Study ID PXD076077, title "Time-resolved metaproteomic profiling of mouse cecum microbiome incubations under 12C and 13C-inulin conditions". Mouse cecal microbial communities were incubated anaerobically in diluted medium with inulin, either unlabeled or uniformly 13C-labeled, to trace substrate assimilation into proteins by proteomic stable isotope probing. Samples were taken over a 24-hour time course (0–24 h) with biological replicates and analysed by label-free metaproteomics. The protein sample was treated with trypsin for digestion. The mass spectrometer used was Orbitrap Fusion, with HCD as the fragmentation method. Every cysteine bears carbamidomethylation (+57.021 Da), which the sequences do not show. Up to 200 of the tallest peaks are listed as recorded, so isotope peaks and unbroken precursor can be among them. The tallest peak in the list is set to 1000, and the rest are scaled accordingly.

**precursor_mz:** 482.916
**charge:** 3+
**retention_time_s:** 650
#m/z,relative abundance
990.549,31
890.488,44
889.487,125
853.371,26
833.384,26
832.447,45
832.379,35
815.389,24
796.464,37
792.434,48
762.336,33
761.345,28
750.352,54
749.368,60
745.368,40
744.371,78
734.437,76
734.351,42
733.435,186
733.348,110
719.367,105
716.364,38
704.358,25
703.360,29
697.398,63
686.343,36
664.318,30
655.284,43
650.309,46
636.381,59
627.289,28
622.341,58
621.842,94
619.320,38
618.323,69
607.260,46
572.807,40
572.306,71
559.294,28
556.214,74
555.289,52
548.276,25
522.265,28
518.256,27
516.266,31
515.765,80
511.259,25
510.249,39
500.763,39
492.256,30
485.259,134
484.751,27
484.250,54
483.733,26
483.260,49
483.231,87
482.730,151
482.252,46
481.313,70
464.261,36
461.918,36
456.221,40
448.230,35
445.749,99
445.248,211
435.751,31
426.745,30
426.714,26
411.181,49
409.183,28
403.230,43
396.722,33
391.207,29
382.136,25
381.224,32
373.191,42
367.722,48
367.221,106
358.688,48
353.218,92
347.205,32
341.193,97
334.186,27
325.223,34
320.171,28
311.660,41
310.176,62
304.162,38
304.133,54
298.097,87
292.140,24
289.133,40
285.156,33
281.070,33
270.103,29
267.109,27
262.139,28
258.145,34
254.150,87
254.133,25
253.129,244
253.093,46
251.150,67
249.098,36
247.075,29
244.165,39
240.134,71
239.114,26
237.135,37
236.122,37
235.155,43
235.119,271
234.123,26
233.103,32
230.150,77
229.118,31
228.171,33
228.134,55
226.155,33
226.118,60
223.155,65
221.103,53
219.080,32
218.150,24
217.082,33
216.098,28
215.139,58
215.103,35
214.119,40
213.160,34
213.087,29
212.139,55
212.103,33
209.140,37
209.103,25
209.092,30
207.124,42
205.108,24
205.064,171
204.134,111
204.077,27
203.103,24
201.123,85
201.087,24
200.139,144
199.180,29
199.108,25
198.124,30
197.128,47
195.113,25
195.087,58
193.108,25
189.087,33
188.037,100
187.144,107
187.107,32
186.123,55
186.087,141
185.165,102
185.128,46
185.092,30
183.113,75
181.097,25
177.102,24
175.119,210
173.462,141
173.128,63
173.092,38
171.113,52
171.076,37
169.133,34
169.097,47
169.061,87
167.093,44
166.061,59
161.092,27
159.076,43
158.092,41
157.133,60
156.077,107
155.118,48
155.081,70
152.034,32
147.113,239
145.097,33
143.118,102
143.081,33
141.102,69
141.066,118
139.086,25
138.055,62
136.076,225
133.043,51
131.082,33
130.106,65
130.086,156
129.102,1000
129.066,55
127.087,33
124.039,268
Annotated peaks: 235.12 is y2-H2O, 253.13 is y2, 733.44 is y7, 205.06 is b2, 141.07 is b2-CH4SO, 156.08 is y1, 367.22 is y7^2, 621.84 is y11^2, 353.22 is b4-CH4SO, 515.77 is y9^2, 734.44 is y7+i, 572.31 is y10^2, 240.13 is b3-CH4SO, 636.38 is y6, 622.34 is y11^2+i, 304.13 is b3, 133.04 is imm(C(cam)), 367.72 is y7^2+i, 650.31 is b6-CH4SO, 572.81 is y10^2+i, 236.12 is y2-H2O+i, 381.22 is y3, 435.75 is y8^2, 516.27 is y9^2+i, 254.13 is y2+i
Top candidate: GM(+15.99)VICHPGVVKPH - 90%
Chemical formula: C63H103N19O16S2
Explained intensity: 18%
Observed mass: 1445.726 Da
Specificity: one end was not made by the enzyme
Residues the ladder does not order: G1-M2, G8-V10